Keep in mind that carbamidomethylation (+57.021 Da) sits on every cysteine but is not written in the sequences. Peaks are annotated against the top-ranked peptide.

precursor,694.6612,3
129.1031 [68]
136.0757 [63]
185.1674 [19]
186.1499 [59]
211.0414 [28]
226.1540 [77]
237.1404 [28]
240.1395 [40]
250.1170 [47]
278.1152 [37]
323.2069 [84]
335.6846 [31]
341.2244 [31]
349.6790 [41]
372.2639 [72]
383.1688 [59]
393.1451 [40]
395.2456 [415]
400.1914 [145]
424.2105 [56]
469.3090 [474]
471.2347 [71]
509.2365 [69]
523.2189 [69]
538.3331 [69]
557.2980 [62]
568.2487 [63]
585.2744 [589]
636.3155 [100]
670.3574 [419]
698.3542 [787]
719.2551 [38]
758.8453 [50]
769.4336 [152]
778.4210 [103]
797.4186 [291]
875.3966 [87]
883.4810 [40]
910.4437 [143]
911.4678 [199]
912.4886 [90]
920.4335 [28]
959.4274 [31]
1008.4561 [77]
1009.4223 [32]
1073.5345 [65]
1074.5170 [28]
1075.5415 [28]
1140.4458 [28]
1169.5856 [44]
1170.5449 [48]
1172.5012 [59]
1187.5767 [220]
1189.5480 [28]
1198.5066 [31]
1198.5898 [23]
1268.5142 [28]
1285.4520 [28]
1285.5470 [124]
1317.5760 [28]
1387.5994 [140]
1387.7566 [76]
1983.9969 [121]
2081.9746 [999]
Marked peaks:
y3: 372.2639
y4: 469.3090
y5: 636.3155
y8: 1008.4561
y10: 1285.5470
b3: 400.1914
b4: 471.2347
b5: 585.2744
b6: 698.3542
b6²⁺: 349.6790
b7: 797.4186
b8: 911.4678
b9: 1074.5170
b10: 1189.5480
y1-H2O: 129.1031
y5-H3PO4: 538.3331
y7-H2O: 875.3966
y9-H3PO4: 1073.5345
y10-H3PO4: 1187.5767
y10-NH3: 1268.5142
b3-NH3: 383.1688
b5-NH3: 568.2487
b16-H2O²⁺: 959.4274
a6: 670.3574
a7: 769.4336
int PK: 226.1540
int PPK: 323.2069
imm Y: 136.0757
Match: RQDANLVNYDQES[+79.9663]PPKK (99%)
PTMs: phosphorylation on S13; Elemental formula: C85H137N26O33P; Precursor error: +1.9 ppm; Explained intensity: 58%; Backbone bonds with an ion: 11 of 16; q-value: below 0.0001; Precursor neutral mass: 2080.962 Da; Stretches of unproven order: R1-D3, Q11-E12, P15-K17

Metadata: The sample: organism: Physcomitrella patens. Proteins were digested with trypsin. MS/MS acquired on TripleTOF 5600.